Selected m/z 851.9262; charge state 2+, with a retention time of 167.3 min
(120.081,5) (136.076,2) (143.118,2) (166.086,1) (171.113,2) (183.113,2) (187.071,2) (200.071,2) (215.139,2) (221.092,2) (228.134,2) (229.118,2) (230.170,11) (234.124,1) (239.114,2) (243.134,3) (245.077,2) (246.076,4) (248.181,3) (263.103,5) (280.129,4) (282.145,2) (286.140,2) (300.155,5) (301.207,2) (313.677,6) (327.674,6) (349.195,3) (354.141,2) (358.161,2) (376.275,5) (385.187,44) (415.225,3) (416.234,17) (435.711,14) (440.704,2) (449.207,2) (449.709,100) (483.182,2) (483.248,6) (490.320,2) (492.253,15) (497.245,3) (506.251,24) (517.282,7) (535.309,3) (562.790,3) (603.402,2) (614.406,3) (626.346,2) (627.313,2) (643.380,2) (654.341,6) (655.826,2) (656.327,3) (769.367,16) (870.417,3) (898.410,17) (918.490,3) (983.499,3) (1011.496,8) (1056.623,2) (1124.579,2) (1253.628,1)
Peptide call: (+229.16)-ADTHDEILEGLNF 99%
Error: -2.0 ppm; Bond coverage: 12 of 12; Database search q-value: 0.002; Protein: Alpha-1-antitrypsin (SERPINA1, P01009); Species: Homo sapiens; Peptide ends: one end was not made by the enzyme; Order taken from the database: none
Assignments: 120.081 (immonium F); 143.118 (internal GL-CO); 166.086 (y1); 171.113 (internal GL); 187.071 (internal EG); 215.139 (internal EI-CO); 228.134 (internal LN); 230.170 (tag ion); 239.114 (internal TH); 243.134 (internal EI); 245.077 (internal DE); 263.103 (y2-NH3); 280.129 (y2); 282.145 (internal LEG-H2O); 300.155 (internal LEG); 301.207 (b1); 354.141 (internal DTH); 358.161 (internal DEI); 416.234 (b2); 440.704 (b6-H2O++); 449.709 (b6++); 483.182 (internal THDE); 497.245 (b7-H2O++); 506.251 (b7++); 517.282 (b3); 562.790 (b8++); 626.346 (a4); 627.313 (b9++); 654.341 (b4); 655.826 (b10++); 656.327 (b10++ iso1); 769.367 (b5); 870.417 (a6); 898.410 (b6); 983.499 (a7); 1011.496 (b7); 1124.579 (b8); 1253.628 (b9)

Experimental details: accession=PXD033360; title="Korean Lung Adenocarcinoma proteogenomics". Species of origin: Homo sapiens. Sample conditions: material: lung tissue; clinical group: never-smoker lung adenocarcinoma without EGFR or ALK alteration; extract: tryptic peptides, high-pH reversed-phase fraction, global proteome; fraction: 14. enzyme=trypsin. Instrument: Q Exactive, HCD.